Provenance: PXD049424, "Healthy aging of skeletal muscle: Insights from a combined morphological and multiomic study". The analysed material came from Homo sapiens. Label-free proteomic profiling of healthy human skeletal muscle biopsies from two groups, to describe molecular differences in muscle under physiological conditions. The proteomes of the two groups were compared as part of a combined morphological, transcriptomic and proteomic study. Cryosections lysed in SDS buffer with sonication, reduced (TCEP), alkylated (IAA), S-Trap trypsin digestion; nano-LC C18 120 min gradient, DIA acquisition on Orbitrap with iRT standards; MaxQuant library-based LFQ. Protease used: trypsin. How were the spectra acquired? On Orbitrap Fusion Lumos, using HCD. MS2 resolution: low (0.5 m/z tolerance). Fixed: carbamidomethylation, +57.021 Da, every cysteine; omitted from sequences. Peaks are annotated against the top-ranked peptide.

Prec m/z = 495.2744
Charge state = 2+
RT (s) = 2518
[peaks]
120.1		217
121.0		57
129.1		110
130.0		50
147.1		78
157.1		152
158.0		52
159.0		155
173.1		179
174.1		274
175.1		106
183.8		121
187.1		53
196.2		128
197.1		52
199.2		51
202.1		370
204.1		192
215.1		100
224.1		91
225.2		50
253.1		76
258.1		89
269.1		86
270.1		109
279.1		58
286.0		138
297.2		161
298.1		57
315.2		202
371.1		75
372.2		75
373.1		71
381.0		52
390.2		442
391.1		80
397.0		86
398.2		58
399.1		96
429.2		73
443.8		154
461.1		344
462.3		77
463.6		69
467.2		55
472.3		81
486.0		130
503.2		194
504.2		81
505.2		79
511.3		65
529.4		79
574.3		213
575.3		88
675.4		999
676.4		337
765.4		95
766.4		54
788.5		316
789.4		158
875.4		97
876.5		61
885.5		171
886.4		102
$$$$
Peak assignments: 147.1 [y1 +K], 204.1 [y2 +G], 390.2 [y3 +W], 461.1 [y4 +A], 574.3 [y5 +L], 675.4 [y6 +T], 788.5 [y7 +I], 875.4 [y8 +S], 202.1 [b2 +NS], 315.2 [b3 +I], 529.4 [b5 +TL], 129.1 [y1-H2O], 187.1 [y2-NH3], 372.2 [y3-H2O], 297.2 [b3-H2O], 399.1 [b4-NH3], 511.3 [b5-H2O], 174.1 [a2], 159.0 [imm. W], 391.1 [y3 isotope], 462.3 [y4 isotope], 575.3 [y5 isotope], 676.4 [y6 isotope], 789.4 [y7 isotope], 876.5 [y8 isotope]
Best candidate: NSITLAWGK (secure)
PTMs: none
Formula: C45H72N12O13
Monoisotopic mass: 988.5342 Da
Intensity explained: 58%
Bond coverage: 8 of 8
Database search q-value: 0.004
Source protein: Titin (TTN, Q8WZ42)
Residues: 24861-24869
Precursor neutral mass: 988.534 Da
Stretches of unproven order: none